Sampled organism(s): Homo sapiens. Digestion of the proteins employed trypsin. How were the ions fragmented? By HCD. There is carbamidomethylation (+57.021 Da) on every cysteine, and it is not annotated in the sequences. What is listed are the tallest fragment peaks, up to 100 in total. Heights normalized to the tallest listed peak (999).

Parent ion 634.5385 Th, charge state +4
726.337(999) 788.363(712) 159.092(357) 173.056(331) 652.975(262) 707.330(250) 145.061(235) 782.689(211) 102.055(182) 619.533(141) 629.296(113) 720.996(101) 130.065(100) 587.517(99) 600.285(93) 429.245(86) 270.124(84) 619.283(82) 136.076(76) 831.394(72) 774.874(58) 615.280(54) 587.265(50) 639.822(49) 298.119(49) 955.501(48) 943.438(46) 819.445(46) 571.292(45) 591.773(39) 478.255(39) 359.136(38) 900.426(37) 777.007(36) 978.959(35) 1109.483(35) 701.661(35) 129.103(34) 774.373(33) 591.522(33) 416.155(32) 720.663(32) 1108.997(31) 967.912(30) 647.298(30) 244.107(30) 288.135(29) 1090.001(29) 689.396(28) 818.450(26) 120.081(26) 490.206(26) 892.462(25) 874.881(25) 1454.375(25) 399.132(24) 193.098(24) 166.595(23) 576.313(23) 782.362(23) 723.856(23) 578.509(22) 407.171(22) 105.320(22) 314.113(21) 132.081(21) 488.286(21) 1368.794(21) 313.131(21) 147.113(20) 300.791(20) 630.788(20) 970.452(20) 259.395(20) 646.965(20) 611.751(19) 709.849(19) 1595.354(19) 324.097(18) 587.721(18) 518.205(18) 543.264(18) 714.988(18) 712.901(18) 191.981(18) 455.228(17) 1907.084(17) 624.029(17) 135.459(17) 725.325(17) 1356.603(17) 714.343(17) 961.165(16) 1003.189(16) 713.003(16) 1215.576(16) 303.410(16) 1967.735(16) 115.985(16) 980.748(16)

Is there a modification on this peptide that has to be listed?
Yes. Present: carbamylation on the N-terminus.

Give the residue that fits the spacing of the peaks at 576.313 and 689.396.
The separation is 113.083, consistent with leucine or isoleucine (L/I) at residue mass 113.084.

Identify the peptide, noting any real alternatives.
(carb)-EWGYASHNGPDHWHELFPNAK
P(correct): 0.99

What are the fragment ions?
147.113 (y1), 429.245 (y4), 576.313 (y5), 689.396 (y6), 955.501 (y8), 478.255 (y8++), 571.292 (y9++), 639.822 (y10++), 774.373 (y13++), 831.394 (y14++), 600.285 (y15+++), 943.438 (y16++), 629.296 (y16+++), 978.959 (y17++), 652.975 (y17+++), 707.330 (y18+++), 726.337 (y19+++), 788.363 (y20+++), 591.522 (y20++++), 173.056 (b1), 359.136 (b2), 416.155 (b3), 129.103 (y1-H2O), 970.452 (y17-NH3++), 145.061 (a1), 244.107 (int. WG), 407.171 (int. WGY), 102.055 (imm E), 120.081 (imm F), 136.076 (imm Y), 159.092 (imm W), 591.773 (y20++++ 13C), 774.874 (y13++ 13C)